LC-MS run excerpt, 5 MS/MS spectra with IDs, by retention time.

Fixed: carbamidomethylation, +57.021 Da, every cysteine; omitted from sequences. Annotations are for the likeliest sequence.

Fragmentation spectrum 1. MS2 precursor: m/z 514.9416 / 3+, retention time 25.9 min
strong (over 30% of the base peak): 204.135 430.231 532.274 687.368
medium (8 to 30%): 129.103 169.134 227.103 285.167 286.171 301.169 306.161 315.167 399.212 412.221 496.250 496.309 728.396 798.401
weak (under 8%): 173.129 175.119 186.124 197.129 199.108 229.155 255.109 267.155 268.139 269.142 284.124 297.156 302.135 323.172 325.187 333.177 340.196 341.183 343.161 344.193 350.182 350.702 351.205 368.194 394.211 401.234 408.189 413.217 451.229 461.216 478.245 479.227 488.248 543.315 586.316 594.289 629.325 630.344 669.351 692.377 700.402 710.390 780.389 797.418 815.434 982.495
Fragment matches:
mz,ion
129.103,y1-H2O
169.134,internal-PV-CO
186.124,b2
197.129,internal-PV
199.108,internal-TP
204.135,y2
227.103,internal-PE
284.124,internal-PEG
306.161,b7-H2O^2
315.167,b7^2
325.187,internal-PVQ
333.177,y3
344.193,b4
399.212,y8-H2O^2
412.221,y4-H2O
413.217,b5-H2O
430.231,y4
532.274,b6
543.315,y5
629.325,b7
630.344,y6
687.368,y7
700.402,a8
710.390,b8-H2O
728.396,b8
797.418,y8-H2O
798.401,y8-NH3
815.434,y8
982.495,b11-H2O
Proposed peptide: KGSASTPVQGSIPEGK (0.99)
Precursor mass error: -1.3 ppm
Protein match: Arf-GAP domain and FG repeat-containing protein 2 (AGFG2, O95081)
Species: Homo sapiens
Observed mass: 1541.803 Da

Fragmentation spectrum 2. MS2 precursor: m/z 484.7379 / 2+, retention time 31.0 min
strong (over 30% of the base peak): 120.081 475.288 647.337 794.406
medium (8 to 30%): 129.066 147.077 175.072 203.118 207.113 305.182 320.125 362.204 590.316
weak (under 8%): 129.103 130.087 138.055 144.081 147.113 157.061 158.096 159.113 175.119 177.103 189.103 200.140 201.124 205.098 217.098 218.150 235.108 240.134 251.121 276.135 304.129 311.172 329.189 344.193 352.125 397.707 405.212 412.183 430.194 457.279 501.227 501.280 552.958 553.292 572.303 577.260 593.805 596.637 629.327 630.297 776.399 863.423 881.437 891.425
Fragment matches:
mz,ion
120.081,imm(F)
129.103,y1-H2O
130.087,y1-NH3
147.077,a2
147.113,y1
157.061,b2-H2O
175.072,b2
177.103,internal-FG-CO
200.140,y2-H2O
201.124,y2-NH3
205.098,internal-FG
207.113,internal-SF-CO
217.098,internal-SF-H2O
218.150,y2
235.108,internal-SF
304.129,b3-H2O
305.182,y3
320.125,internal-FGD
344.193,y4-H2O
362.204,y4
397.707,y8^2
457.279,y5-H2O
475.288,y5
572.303,y6-H2O
590.316,y6
629.327,y7-H2O
647.337,y7
776.399,y8-H2O
794.406,y8
863.423,y9-H2O
881.437,y9
Proposed peptide: SSFGDLGSAK (0.99)
Precursor mass error: +0.2 ppm
Protein match: Arf-GAP domain and FG repeat-containing protein 2 (AGFG2, O95081)
Species: Homo sapiens
Observed mass: 967.461 Da

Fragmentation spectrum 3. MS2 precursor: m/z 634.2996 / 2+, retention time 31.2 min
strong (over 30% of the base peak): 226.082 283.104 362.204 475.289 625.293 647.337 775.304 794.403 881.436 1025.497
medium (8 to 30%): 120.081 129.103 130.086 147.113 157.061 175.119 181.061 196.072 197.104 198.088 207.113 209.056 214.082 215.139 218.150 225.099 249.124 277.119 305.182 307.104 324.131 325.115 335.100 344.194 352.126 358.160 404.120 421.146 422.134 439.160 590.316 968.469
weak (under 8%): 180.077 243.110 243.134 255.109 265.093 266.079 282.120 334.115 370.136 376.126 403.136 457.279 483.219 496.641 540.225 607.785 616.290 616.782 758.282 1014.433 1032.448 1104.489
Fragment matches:
mz,ion
120.081,imm(F)
129.103,y1-H2O
130.086,y1-NH3
147.113,y1
218.150,y2
225.099,b2-H2O
226.082,b2-NH3
243.110,b2
282.120,b3-H2O
283.104,b3-NH3
305.182,y3
344.194,y4-H2O
362.204,y4
370.136,b4-NH3
457.279,y5-H2O
475.289,y5
590.316,y6
625.293,parent-H2O^2
647.337,y7
775.304,b8-H2O
794.403,y8
881.436,y9
968.469,y10
1025.497,y11
1032.448,b11-H2O
Proposed peptide: QNGSSFGDLGSAK (0.99)
Precursor mass error: +0.5 ppm
Protein match: Arf-GAP domain and FG repeat-containing protein 2 (AGFG2, O95081)
Species: Homo sapiens
Observed mass: 1266.585 Da

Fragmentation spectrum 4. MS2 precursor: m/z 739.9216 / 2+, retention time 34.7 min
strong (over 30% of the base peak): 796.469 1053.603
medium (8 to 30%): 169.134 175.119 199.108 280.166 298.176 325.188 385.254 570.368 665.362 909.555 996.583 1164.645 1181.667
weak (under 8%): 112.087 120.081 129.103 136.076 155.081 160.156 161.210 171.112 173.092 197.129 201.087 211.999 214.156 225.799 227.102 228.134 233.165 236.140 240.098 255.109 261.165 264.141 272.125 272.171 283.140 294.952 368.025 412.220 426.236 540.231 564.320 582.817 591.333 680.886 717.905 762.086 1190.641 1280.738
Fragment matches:
mz,ion
112.087,imm(R-NH3)
169.134,internal-PV-CO
171.112,a2
175.119,y1
197.129,internal-PV
199.108,b2
227.102,internal-PE
228.134,internal-VQ
280.166,b3-H2O
298.176,b3
325.188,internal-PVQ
385.254,y3
412.220,internal-PEGK
426.236,b4
570.368,y5
582.817,y11-NH3^2
591.333,y11^2
665.362,b7-H2O
680.886,y13-NH3^2
796.469,y7
909.555,y8
996.583,y9
1053.603,y10
1164.645,y11-NH3
1181.667,y11
1280.738,y12
Proposed peptide: TPVQGSIPEGKPLR (0.99)
Precursor mass error: +2.3 ppm
Protein match: Arf-GAP domain and FG repeat-containing protein 2 (AGFG2, O95081)
Species: Homo sapiens
Observed mass: 1477.829 Da

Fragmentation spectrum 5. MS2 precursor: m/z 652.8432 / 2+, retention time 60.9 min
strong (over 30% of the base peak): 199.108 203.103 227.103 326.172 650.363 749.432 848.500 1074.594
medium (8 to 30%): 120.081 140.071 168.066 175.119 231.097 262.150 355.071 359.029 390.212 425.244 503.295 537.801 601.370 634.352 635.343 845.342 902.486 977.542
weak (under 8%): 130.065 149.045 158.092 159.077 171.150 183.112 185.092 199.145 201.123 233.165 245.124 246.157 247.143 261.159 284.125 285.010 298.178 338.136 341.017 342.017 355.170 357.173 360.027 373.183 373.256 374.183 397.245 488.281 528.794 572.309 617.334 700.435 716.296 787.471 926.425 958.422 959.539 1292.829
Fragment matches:
mz,ion
120.081,imm(F)
158.092,y1-NH3
171.150,internal-VV-CO
175.119,y1
199.108,internal-EP-CO
199.145,internal-VV
203.103,a2
227.103,internal-EP
231.097,b2
233.165,internal-FL-CO
245.124,y2-NH3
247.143,internal-VF
261.159,internal-FL
262.150,y2
326.172,internal-PEV
373.183,y3-NH3
390.212,y3
503.295,y4
528.794,y9-H2O^2
537.801,y9^2
572.309,internal-PEVVF
650.363,y5
749.432,y6
848.500,y7
959.539,y8-H2O
977.542,y8
1074.594,y9
Proposed peptide: TEPEVVFLQSR (0.99)
Precursor mass error: -4.1 ppm
Protein match: Arf-GAP domain and FG repeat-containing protein 2 (AGFG2, O95081)
Species: Homo sapiens
Observed mass: 1303.672 Da

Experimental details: Sample organism: Homo sapiens. The method of fragmentation was HCD.